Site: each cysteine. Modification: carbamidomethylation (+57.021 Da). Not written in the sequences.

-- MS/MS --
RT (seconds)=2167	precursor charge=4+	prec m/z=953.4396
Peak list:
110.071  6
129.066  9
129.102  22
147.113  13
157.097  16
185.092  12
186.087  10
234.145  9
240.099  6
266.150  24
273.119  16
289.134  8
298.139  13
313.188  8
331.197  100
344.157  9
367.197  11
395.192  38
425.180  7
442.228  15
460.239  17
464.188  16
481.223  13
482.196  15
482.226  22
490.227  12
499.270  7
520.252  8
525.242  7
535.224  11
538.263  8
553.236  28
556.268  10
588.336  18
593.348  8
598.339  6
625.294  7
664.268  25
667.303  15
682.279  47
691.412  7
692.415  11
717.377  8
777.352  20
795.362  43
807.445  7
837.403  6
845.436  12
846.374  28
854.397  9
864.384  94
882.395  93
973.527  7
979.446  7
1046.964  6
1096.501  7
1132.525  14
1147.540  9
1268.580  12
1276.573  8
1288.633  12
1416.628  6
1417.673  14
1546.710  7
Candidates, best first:
* EQSHAEISPPAESGQAVEECKEEGEEKQEKEPSK 0.99
Modified residues: only the fixed ones; Theoretical neutral mass: 3809.7174 Da; Error: +3.1 ppm; From protein: A-kinase anchor protein 12 (AKAP12, Q02952); Location: 246-279; Species: Homo sapiens; Observed mass: 3809.729 Da; Order not fixed by the main ion series: E1-H4, P10-A11, S13-A16, E18-K21, G24-E26
Peak annotations: 147.11 y1; 234.15 y2; 331.20 y3; 460.24 y4; 588.34 y5; 717.38 y6; 845.44 y7; 973.53 y8; 1288.63 y11; 1417.67 y12; 1546.71 y13; 1046.96 y17^2+; 1096.50 y18^2+; 1416.63 y25^2+; 482.20 b4; 553.24 b5; 682.28 b6; 795.36 b7; 882.40 b8; 979.45 b9; 490.23 b9^2+; 1147.54 b11; 1276.57 b12; 129.10 y1-H2O; 313.19 y3-H2O; 157.10 y3-H2O^2+; 442.23 y4-H2O; 240.10 b2-H2O; 464.19 b4-H2O; 535.22 b5-H2O; 664.27 b6-H2O; 777.35 b7-H2O; 864.38 b8-H2O; 481.22 b9-H2O^2+; 525.24 a5; 854.40 a8; 185.09 int(SP); 186.09 int(GQ); 266.15 int(PPA); 273.12 int(SGQ); 289.13 int(CK); 298.14 int(PAE); 344.16 int(SGQA); 395.19 int(PPAE); 425.18 int(SHAE); 482.23 int(PPAES); 110.07 imm(H)

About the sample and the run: Sample species: Homo sapiens. Conditions of this sample: clinical group: histologically normal; time: adult; material: rectum; extract: basic reversed-phase peptide fractionation; method: basic reversed-phase fractionation, LTQ Orbitrap Elite; fraction: 10. Digestion enzyme: trypsin. Tandem mass spectra were obtained by HCD.